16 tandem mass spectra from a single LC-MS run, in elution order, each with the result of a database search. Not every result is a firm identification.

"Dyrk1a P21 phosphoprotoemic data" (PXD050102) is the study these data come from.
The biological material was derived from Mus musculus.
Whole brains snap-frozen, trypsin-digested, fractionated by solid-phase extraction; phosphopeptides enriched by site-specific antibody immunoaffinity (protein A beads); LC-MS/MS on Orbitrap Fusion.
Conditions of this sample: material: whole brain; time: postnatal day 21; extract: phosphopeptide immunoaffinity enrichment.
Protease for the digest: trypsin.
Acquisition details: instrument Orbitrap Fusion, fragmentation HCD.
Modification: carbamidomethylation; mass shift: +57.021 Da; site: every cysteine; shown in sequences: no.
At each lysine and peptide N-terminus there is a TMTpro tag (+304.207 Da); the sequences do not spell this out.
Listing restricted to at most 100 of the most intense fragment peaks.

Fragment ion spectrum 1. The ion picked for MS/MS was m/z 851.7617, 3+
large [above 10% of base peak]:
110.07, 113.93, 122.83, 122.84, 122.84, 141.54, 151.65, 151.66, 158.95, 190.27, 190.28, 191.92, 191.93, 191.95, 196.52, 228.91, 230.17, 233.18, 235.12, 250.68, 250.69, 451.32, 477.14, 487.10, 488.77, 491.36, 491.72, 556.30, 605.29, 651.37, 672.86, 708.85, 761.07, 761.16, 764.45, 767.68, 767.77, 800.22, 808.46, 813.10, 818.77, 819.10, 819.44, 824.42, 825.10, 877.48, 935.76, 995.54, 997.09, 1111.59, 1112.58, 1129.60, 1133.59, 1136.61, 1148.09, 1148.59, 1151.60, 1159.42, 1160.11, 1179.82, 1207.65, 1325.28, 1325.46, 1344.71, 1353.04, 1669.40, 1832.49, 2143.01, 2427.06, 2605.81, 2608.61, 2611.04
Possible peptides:
* TSASLTEAAAHPHS(+79.97)PEMK (0.90)
Assigned peaks: 110.07 [imm H], 451.32 [y1], 556.30 [y7-H3PO4++], 605.29 [y7++], 651.37 [b4], 672.86 [b11++], 764.45 [b5], 808.46 [y4], 819.10 [parent-H3PO4+++], 819.44 [parent-H3PO4+++ iso1], 824.42 [b14-H3PO4++], 877.48 [y5-H3PO4], 1111.59 [y7-H3PO4], 1136.61 [b9], 1207.65 [b10], 1344.71 [b11]

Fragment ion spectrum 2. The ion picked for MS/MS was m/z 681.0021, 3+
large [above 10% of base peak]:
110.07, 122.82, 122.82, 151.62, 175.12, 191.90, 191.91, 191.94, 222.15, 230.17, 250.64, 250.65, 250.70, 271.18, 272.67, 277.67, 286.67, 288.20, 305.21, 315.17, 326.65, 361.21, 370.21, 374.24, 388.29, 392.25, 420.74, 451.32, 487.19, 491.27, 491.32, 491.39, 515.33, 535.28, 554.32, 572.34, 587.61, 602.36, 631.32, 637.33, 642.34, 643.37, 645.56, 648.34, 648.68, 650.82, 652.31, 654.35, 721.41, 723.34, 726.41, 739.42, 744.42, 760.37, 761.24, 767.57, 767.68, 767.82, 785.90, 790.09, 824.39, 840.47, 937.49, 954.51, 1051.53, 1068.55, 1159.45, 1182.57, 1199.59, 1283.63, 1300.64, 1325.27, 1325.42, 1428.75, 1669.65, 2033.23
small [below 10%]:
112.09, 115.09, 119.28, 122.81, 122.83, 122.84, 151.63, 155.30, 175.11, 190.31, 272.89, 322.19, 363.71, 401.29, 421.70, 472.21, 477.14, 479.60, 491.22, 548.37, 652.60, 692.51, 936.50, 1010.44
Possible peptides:
* S(+79.97)PTATMNNTHSNILR (0.99)
Assigned peaks: 110.07 [imm H], 112.09 [imm R-NH3], 175.12 [y1], 271.18 [y2-NH3], 288.20 [y2], 305.21 [cleaved tag], 315.17 [internal SNI], 361.21 [y6-H2O++], 370.21 [y6++], 401.29 [y3], 420.74 [y7++], 472.21 [b1], 515.33 [y4], 572.34 [b3-H3PO4], 602.36 [y5], 643.37 [b4-H3PO4], 648.34 [parent-H3PO4+++], 648.68 [parent-H3PO4+++ iso1], 650.82 [y11++], 652.31 [b3-H2O], 721.41 [y6-H2O], 723.34 [b4-H2O], 739.42 [y6], 744.42 [b5-H3PO4], 824.39 [b5-H2O], 840.47 [y7], 936.50 [y8-H2O], 937.49 [y8-NH3], 954.51 [y8], 1051.53 [y9-NH3], 1068.55 [y9], 1182.57 [y10-NH3], 1199.59 [y10], 1300.64 [y11]

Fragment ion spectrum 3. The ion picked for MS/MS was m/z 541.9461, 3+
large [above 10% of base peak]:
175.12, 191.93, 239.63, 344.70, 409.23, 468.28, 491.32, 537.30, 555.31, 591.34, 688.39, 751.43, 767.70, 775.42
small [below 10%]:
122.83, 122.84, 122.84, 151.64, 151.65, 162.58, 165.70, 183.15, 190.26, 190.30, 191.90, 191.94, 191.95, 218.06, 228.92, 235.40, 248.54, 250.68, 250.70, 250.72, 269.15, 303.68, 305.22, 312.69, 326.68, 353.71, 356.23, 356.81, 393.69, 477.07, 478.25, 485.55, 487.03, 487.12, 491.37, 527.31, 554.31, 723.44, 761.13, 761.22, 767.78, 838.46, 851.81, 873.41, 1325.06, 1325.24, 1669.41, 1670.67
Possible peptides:
* YSPVSPLS(+79.97)PHR (0.99)
Assigned peaks: 175.12 [y1], 239.63 [y4-H3PO4++], 305.22 [cleaved tag], 344.70 [y6-H3PO4++], 393.69 [y6++], 409.23 [y3], 468.28 [b1], 478.25 [y4-H3PO4], 527.31 [a2], 537.30 [b2-H2O], 555.31 [b2], 591.34 [y5-H3PO4], 688.39 [y6-H3PO4], 723.44 [a4], 751.43 [b4], 775.42 [y7-H3PO4], 838.46 [b5], 873.41 [y7]

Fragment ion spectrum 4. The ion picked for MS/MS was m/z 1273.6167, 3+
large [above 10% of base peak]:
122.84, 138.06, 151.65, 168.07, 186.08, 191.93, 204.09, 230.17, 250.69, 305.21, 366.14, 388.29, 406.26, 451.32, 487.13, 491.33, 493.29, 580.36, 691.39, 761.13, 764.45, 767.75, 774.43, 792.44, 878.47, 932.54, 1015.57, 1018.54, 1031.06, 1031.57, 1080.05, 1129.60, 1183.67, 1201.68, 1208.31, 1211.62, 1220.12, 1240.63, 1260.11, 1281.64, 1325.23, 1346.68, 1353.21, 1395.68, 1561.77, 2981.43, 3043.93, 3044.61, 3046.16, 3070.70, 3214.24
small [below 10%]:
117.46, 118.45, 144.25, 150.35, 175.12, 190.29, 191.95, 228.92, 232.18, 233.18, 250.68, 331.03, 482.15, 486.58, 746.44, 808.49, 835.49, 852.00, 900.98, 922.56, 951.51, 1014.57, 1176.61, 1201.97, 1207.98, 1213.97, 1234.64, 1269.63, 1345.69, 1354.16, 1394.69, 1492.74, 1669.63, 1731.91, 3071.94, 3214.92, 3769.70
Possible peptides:
* TSPTTPEASTTNS(+79.97)PCTSKPAT(+79.97)PAPSEK isolated at M+1 (0.95)
Assigned peaks: 305.21 [cleaved tag], 406.26 [b1], 451.32 [y1], 493.29 [b2], 580.36 [y2], 691.39 [b4], 746.44 [y4-H2O], 764.45 [y4], 774.43 [b5-H2O], 792.44 [b5], 808.49 [y10-H3PO4++], 835.49 [y5], 852.00 [y11-H3PO4++], 878.47 [internal PCTSK], 900.98 [y11++], 932.54 [y6], 951.51 [y12++], 1015.57 [y7-H3PO4], 1018.54 [b7], 1031.06 [y14-H3PO4++], 1031.57 [y14-H3PO4++ iso1], 1080.05 [y14++], 1176.61 [b9], 1183.67 [y9-H3PO4], 1220.12 [b18-H3PO4++], 1240.63 [parent-H3PO4+++], 1260.11 [b18-H2O++], 1281.64 [y9], 1492.74 [b12], 1561.77 [b13-H3PO4]

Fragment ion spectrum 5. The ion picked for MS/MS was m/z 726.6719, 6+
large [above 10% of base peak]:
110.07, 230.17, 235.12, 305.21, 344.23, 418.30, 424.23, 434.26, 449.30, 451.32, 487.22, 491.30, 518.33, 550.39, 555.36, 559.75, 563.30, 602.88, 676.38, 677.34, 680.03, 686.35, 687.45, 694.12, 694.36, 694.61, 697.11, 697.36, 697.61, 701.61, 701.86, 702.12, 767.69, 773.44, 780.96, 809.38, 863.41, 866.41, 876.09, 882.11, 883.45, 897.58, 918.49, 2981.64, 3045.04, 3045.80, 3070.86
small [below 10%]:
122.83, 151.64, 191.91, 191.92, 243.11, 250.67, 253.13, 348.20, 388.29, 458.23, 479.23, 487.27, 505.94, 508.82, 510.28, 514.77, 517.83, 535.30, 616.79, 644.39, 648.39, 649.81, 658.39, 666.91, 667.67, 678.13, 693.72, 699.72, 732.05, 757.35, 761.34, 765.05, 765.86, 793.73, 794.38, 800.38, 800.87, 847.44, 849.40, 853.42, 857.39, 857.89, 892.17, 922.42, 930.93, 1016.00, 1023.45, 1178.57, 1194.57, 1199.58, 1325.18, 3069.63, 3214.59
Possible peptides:
* EELNGAMEHTNSNESDSS(+79.97)PGRS(+79.97)PMQAVHPIHVK isolated at M+1 (0.45)
* EELNGAMEHTNSNESDS(+79.97)SPGRS(+79.97)PMQAVHPIHVK isolated at M+1 (0.15)
* EELNGAMEHTNSNES(+79.97)DSSPGRS(+79.97)PMQAVHPIHVK isolated at M+1 (0.15)
* EELNGAMEHTNSNESDS(+79.97)S(+79.97)PGRSPMQAVHPIHVK isolated at M+1 (0.10)
* something else (0.15)
Localization is not certain.
Assigned peaks for the leading candidate: 110.07 [imm H], 235.12 [internal HP], 243.11 [internal NGA], 305.21 [cleaved tag], 344.23 [y3++], 348.20 [internal HPI], 434.26 [b1], 449.30 [y5++], 451.32 [y1], 517.83 [y6++], 518.33 [y6++ iso1], 535.30 [a2], 550.39 [y2], 563.30 [b2], 602.88 [y8++], 648.39 [a3], 649.81 [b9-NH3++], 658.39 [y9-NH3++], 666.91 [y9++], 676.38 [b3], 680.03 [y15+++], 687.45 [y3], 757.35 [b11-NH3++], 765.86 [b11++], 780.96 [y11++], 800.87 [b12-NH3++], 809.38 [b12++], 847.44 [b5], 857.39 [b13-H2O++], 857.89 [b13-NH3++], 866.41 [b13++], 897.58 [y5], 918.49 [b6], 930.93 [b14++], 1178.57 [b8]

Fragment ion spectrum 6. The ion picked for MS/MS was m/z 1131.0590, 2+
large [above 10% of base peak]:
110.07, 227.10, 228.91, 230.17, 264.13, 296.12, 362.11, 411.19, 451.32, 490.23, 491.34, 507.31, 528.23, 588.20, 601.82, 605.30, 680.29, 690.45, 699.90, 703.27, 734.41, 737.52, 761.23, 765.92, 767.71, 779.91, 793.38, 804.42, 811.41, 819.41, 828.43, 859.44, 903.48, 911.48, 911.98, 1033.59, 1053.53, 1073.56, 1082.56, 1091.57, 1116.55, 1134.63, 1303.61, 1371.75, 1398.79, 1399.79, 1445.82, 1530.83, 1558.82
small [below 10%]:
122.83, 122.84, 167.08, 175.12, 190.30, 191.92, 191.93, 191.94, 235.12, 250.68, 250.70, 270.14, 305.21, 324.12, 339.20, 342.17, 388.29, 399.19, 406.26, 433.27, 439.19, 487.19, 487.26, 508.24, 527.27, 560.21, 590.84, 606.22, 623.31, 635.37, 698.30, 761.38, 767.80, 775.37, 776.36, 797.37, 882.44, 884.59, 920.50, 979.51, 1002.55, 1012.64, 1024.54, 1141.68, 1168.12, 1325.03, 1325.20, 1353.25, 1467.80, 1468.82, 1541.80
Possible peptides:
* KFQEQECPPS(+79.97)PEP (0.99)
Assigned peaks: 227.10 [y2-H2O], 305.21 [cleaved tag], 342.17 [y3], 362.11 [internal PPS(+79.97)], 411.19 [y4-H3PO4], 508.24 [y5-H3PO4], 588.20 [y5-H2O], 605.30 [y6-H3PO4], 606.22 [y5], 699.90 [b6++], 703.27 [y6], 737.52 [b1], 779.91 [b7++], 828.43 [b8++], 884.59 [b2], 911.48 [b10-H3PO4++], 911.98 [b10-H3PO4++ iso1], 1012.64 [b3], 1141.68 [b4], 1398.79 [b6], 1399.79 [b6 iso1], 1530.83 [a7], 1541.80 [b7-NH3], 1558.82 [b7]

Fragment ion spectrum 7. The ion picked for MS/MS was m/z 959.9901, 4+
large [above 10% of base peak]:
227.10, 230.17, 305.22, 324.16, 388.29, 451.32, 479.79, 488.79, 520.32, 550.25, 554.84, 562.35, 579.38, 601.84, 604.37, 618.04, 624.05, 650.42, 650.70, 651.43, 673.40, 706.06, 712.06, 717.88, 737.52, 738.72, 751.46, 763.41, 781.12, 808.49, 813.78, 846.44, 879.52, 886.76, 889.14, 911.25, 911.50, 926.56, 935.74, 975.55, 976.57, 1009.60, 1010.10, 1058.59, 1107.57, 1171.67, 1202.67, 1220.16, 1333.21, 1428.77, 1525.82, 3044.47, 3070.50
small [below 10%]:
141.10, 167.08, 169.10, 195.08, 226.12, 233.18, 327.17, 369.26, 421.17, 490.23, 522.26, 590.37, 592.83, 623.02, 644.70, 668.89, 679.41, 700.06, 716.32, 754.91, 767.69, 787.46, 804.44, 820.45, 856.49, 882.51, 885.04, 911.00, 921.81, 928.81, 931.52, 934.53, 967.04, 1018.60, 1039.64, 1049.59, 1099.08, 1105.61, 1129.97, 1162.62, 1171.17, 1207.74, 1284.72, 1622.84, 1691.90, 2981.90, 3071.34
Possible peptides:
* KTSNS(+79.97)VEKT(+79.97)PS(+79.97)PPEPEPAGTAQK (0.98)
Assigned peaks: 141.10 [internal PA-CO], 169.10 [internal PA], 226.12 [internal PAG], 227.10 [internal PE], 305.22 [cleaved tag], 324.16 [internal PPE], 327.17 [internal PAGT], 369.26 [b1++], 451.32 [y1], 479.79 [y7-H2O++], 488.79 [y7++], 520.32 [b4++], 550.25 [internal PPEPE], 554.84 [b5-H3PO4++], 562.35 [y2-NH3], 579.38 [y2], 592.83 [y9-H2O++], 601.84 [y9++], 604.37 [b6-H3PO4++], 623.02 [b8+++], 650.42 [y3], 668.89 [b7-H3PO4++], 717.88 [b7++], 737.52 [b1], 751.46 [y4], 763.41 [y12++], 808.49 [y5], 879.52 [y6], 885.04 [b8-H3PO4++], 975.55 [b9-H3PO4++], 976.57 [y7], 1039.64 [b4], 1105.61 [y8], 1107.57 [b11-H3PO4++], 1202.67 [y9], 1207.74 [b6-H3PO4], 1428.77 [y11], 1525.82 [y12], 1691.90 [y14-H3PO4]

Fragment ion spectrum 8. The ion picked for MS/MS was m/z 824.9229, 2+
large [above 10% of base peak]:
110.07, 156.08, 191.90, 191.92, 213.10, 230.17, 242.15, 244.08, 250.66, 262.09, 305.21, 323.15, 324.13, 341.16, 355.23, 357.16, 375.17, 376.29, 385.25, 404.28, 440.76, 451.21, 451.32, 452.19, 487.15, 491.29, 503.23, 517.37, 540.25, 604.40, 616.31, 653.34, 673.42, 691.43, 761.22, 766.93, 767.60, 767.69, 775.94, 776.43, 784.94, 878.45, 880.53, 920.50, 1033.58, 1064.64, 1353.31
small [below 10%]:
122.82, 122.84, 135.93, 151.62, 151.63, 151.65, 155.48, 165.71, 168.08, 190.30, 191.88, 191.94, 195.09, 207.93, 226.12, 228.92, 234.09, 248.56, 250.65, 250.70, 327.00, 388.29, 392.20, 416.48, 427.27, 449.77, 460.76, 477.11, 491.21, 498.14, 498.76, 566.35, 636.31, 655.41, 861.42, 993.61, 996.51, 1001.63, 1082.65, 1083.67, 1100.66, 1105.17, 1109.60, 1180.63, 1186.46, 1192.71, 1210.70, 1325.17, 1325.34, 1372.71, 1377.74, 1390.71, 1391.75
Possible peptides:
* VLSS(+79.97)PQLAQQGH (0.99)
Assigned peaks: 110.07 [imm H], 156.08 [y1], 195.09 [y2-H2O], 213.10 [y2], 305.21 [cleaved tag], 323.15 [y3-H2O], 324.13 [y3-NH3], 341.16 [y3], 376.29 [a1], 404.28 [b1], 451.21 [y4-H2O], 452.19 [y4-NH3], 517.37 [b2], 540.25 [y5], 604.40 [b3], 636.31 [y6-NH3], 653.34 [y6], 673.42 [b4-H3PO4], 775.94 [parent-H3PO4++], 776.43 [parent-H3PO4++ iso1], 861.42 [y8-NH3], 878.45 [y8], 996.51 [b6], 1082.65 [b8-H3PO4], 1109.60 [b7], 1180.63 [b8], 1210.70 [b9-H3PO4]

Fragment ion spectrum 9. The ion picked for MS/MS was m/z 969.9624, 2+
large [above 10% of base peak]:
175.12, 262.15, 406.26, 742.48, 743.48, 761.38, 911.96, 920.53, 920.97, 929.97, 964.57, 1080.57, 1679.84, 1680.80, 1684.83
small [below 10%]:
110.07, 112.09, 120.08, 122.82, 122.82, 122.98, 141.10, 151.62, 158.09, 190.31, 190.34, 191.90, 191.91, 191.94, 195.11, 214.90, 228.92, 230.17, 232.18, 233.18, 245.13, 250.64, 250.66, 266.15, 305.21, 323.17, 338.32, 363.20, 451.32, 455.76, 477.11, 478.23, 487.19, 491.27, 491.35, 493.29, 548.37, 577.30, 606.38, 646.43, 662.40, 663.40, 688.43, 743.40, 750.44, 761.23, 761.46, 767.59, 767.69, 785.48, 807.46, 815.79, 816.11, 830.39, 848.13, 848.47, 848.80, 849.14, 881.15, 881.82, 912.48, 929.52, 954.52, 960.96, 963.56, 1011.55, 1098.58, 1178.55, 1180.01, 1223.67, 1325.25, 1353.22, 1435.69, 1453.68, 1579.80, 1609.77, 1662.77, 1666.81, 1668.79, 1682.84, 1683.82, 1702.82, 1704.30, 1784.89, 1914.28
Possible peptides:
* TSLGSGFGS(+79.97)PSVTDSR (0.90)
* TSLGSGFGSPS(+79.97)VTDSR (0.05)
Localization is not certain.
Assigned peaks for the leading candidate: 112.09 [imm R-NH3], 120.08 [imm F], 158.09 [y1-NH3], 175.12 [y1], 245.13 [y2-NH3], 262.15 [y2], 305.21 [cleaved tag], 406.26 [b1], 478.23 [y4], 493.29 [b2], 577.30 [y5], 606.38 [b3], 663.40 [b4], 750.44 [b5], 761.38 [y7], 807.46 [b6], 920.97 [parent-H3PO4++], 954.52 [b7], 960.96 [parent-H2O++], 1011.55 [b8], 1080.57 [b9-H3PO4], 1178.55 [b9], 1435.69 [y15-H3PO4], 1579.80 [b14-H3PO4]

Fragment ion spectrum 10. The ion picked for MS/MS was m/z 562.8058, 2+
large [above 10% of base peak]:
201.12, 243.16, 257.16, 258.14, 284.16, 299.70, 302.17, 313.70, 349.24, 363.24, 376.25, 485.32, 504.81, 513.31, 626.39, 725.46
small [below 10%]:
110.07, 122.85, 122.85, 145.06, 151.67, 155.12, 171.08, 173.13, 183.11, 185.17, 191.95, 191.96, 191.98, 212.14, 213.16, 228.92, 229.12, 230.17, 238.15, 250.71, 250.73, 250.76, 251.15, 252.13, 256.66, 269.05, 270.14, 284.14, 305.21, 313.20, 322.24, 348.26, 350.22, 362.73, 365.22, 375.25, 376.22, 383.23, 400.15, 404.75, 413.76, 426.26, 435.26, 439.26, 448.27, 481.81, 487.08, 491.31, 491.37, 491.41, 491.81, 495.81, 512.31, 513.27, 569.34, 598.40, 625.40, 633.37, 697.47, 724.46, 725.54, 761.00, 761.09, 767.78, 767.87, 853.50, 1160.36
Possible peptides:
* AHLVTS(+79.97)L (0.98)
Assigned peaks: 110.07 [imm H], 185.17 [internal LV-CO], 201.12 [y2-H3PO4], 213.16 [internal LV], 251.15 [internal HL], 269.05 [internal TS(+79.97)], 302.17 [y3-H3PO4], 305.21 [cleaved tag], 348.26 [a1], 350.22 [internal HLV], 363.24 [b4++], 376.25 [b1], 400.15 [y3], 404.75 [b5-H2O++], 413.76 [b5++], 448.27 [b6-H3PO4++], 485.32 [a2], 513.31 [b2], 598.40 [a3], 626.39 [b3], 697.47 [a4], 725.46 [b4]

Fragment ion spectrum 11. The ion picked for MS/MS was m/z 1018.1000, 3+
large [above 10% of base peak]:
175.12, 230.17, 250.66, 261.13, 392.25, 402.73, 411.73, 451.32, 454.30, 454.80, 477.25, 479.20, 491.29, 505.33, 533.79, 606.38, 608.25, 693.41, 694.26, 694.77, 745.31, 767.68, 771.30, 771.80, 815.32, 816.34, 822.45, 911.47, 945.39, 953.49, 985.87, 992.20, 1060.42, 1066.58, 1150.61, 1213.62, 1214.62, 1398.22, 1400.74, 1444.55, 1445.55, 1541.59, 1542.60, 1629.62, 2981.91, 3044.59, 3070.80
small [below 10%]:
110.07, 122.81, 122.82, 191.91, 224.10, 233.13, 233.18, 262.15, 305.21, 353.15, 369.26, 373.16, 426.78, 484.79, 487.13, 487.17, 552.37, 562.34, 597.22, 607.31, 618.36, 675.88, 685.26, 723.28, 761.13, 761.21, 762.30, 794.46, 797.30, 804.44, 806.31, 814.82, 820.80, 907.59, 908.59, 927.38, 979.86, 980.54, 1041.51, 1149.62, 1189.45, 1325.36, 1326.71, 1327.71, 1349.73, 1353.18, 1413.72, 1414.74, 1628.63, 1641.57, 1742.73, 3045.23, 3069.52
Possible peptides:
* SLTSEMLM(+15.99)LSPGS(+79.97)EEDEAHEGCSR (0.99)
Assigned peaks: 110.07 [imm H], 175.12 [y1], 233.13 [internal LM(+15.99)-CO], 261.13 [internal LM(+15.99)], 262.15 [y2], 305.21 [cleaved tag], 373.16 [y6++], 392.25 [b1], 479.20 [y4], 505.33 [b2], 606.38 [b3], 608.25 [y5], 693.41 [b4], 694.26 [y12-H3PO4++], 694.77 [y12-H3PO4++ iso1], 745.31 [y6], 771.30 [y14-H3PO4++], 771.80 [y14-H3PO4++ iso1], 794.46 [a5], 804.44 [b5-H2O], 814.82 [y15-H3PO4++], 815.32 [y15-H3PO4++ iso1], 816.34 [y7], 822.45 [b5], 927.38 [y8-H2O], 945.39 [y8], 953.49 [b6], 1060.42 [y9], 1066.58 [b7], 1149.62 [b8-CH4SO], 1150.61 [b8-CH4SO iso1], 1189.45 [y10], 1213.62 [b8], 1214.62 [b8 iso1], 1326.71 [b9], 1327.71 [b9 iso1], 1349.73 [b10-CH4SO], 1413.72 [b10], 1444.55 [y13-H3PO4], 1445.55 [y13-H3PO4 iso1], 1541.59 [y14-H3PO4], 1542.60 [y14-H3PO4 iso1], 1628.63 [y15-H3PO4]

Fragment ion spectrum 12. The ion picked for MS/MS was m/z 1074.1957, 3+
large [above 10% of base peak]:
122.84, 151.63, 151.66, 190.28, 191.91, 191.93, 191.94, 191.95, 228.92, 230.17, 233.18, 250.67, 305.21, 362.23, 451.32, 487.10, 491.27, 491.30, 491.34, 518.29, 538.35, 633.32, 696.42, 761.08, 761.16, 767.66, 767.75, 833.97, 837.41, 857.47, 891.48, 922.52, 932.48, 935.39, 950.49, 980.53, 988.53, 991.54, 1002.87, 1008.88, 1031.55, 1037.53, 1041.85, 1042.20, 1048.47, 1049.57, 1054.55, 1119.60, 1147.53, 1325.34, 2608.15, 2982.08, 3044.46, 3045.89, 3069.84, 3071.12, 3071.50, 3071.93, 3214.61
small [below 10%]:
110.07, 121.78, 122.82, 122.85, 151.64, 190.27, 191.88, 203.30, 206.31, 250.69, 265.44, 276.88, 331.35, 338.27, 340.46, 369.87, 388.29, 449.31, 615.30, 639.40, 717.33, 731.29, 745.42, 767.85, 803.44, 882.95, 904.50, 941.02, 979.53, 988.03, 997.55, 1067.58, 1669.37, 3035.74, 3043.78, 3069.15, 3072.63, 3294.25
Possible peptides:
* GS(+79.97)SDGFIVPPN(+0.98)KDGAS(+79.97)PEGTSK (0.90)
Assigned peaks: 305.21 [cleaved tag], 362.23 [b1], 451.32 [y1], 518.29 [b3-H3PO4], 538.35 [y2], 633.32 [b4-H3PO4], 639.40 [y3], 696.42 [y4], 731.29 [b4], 833.97 [y11-H3PO4++], 837.41 [b6-H3PO4], 857.47 [internal PPN(+0.98)KD], 882.95 [y11++], 891.48 [y12-H3PO4++], 904.50 [y6-H2O], 922.52 [y6], 935.39 [b6], 950.49 [b7-H3PO4], 988.53 [y14-H3PO4++], 991.54 [y7-H3PO4], 1037.53 [y14++], 1048.47 [b7], 1049.57 [b8-H3PO4], 1119.60 [y9-H3PO4], 1147.53 [b8]

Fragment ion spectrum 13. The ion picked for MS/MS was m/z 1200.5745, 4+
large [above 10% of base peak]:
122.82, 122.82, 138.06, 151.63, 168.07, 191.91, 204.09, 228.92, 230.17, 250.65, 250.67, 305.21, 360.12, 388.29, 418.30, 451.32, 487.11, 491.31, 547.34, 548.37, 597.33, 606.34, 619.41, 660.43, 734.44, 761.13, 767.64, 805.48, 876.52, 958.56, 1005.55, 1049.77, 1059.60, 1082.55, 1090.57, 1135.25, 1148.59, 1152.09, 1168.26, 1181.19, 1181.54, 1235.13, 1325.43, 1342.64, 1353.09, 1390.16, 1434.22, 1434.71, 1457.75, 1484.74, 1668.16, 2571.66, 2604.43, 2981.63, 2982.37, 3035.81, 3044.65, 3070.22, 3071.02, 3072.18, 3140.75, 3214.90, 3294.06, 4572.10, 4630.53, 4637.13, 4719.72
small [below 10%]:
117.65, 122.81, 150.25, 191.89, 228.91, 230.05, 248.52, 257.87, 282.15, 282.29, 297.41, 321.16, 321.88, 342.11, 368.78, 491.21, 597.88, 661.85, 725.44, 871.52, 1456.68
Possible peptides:
* IELPNSTS(+79.97)TEVEM(+15.99)TPSSEASEPVQNGNLSHN(+0.98)IEAADAPK (0.60)
* IELPNSTS(+79.97)TEVEM(+15.99)TPSSEASEPVQN(+0.98)GNLSHNIEAADAPK (0.20)
* something else (0.20)
Assigned peaks for the leading candidate: 305.21 [cleaved tag], 418.30 [b1], 451.32 [y1], 547.34 [b2], 548.37 [y2], 619.41 [y3], 660.43 [b3], 734.44 [y4], 805.48 [y5], 871.52 [b5], 876.52 [y6], 958.56 [b6], 1005.55 [y7], 1059.60 [b7], 1090.57 [y18++], 1434.22 [y25++], 1434.71 [y25++ iso1], 1456.68 [b10], 1457.75 [y11], 1484.74 [y26++]

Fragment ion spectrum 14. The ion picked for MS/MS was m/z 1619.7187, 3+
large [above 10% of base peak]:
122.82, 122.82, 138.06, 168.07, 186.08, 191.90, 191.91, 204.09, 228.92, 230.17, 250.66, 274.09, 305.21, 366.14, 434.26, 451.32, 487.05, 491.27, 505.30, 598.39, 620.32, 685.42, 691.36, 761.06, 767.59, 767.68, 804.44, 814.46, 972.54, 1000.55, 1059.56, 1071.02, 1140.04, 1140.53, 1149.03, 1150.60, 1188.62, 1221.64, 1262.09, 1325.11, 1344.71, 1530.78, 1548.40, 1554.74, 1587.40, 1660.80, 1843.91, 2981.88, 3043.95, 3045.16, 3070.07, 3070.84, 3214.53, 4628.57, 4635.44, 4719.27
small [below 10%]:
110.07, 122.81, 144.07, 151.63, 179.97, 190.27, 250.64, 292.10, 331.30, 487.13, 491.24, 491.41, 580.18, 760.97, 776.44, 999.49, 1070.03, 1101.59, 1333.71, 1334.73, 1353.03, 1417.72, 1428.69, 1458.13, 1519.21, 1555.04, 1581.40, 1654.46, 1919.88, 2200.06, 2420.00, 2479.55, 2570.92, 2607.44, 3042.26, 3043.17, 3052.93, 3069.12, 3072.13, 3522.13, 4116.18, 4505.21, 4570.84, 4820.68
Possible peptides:
* EADALPASTQEQDQAHGSSS(+79.97)PEPAGS(+79.97)PSEGEGVSTWESFK isolated at M+1 (0.80)
* EADALPASTQEQDQAHGSS(+79.97)SPEPAGS(+79.97)PSEGEGVSTWESFK isolated at M+1 (0.15)
Localization is not certain.
Assigned peaks for the leading candidate: 110.07 [imm H], 305.21 [cleaved tag], 434.26 [b1], 451.32 [y1], 505.30 [b2], 598.39 [y2], 620.32 [b3], 685.42 [y3], 691.36 [b4], 776.44 [a5], 804.44 [b5], 814.46 [y4], 972.54 [b7], 1000.55 [y5], 1059.56 [b8], 1071.02 [b18++], 1101.59 [y6], 1149.03 [b20-H3PO4++], 1188.62 [y7], 1262.09 [b22-H3PO4++], 1344.71 [y9], 1417.72 [b11], 1458.13 [b26-H3PO4++], 1530.78 [y11], 1660.80 [b13], 1843.91 [y14]

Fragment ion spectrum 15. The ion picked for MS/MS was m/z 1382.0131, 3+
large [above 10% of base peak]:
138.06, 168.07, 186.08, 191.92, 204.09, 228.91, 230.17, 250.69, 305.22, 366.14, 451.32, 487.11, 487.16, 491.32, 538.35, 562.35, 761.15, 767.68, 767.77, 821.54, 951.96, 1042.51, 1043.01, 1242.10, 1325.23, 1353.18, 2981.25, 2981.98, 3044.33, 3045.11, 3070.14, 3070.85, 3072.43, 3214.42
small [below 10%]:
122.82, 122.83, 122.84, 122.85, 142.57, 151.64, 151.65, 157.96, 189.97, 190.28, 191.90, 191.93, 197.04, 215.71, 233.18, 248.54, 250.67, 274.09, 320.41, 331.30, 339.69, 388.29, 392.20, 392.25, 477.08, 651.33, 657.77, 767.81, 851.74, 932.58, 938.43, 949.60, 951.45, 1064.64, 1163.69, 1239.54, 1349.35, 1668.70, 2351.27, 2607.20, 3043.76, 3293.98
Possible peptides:
* SSGDGTEWDKDDLS(+79.97)PTAEVWDVDQGLISK isolated at M+1 (0.90)
Assigned peaks: 305.22 [cleaved tag], 392.25 [b1], 451.32 [y1], 538.35 [y2], 651.33 [b4], 821.54 [y5], 932.58 [y6-NH3], 938.43 [b7], 949.60 [y6], 951.45 [b12++], 951.96 [b12++ iso1], 1042.51 [b14-H3PO4++], 1043.01 [b14-H3PO4++ iso1], 1064.64 [y7], 1163.69 [y8], 1239.54 [b9]

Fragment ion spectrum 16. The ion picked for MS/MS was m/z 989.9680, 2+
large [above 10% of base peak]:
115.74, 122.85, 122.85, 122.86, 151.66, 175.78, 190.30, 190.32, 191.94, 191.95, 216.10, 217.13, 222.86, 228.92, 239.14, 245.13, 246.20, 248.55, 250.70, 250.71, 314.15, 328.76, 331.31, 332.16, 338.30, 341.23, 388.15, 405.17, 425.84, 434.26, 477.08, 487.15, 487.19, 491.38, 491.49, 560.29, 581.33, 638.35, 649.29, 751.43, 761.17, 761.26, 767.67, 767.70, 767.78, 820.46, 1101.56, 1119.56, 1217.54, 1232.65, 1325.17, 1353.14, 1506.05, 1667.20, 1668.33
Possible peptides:
* EFGIS(+79.97)PSDIPFSQGGG (0.95)
Assigned peaks: 314.15 [internal PFS-H2O], 332.16 [internal PFS], 388.15 [y5-NH3], 405.17 [y5], 434.26 [b1], 581.33 [b2], 638.35 [b3], 649.29 [y7], 751.43 [b4], 820.46 [b5-H3PO4], 1119.56 [b8-H3PO4], 1217.54 [b8], 1232.65 [b9-H3PO4]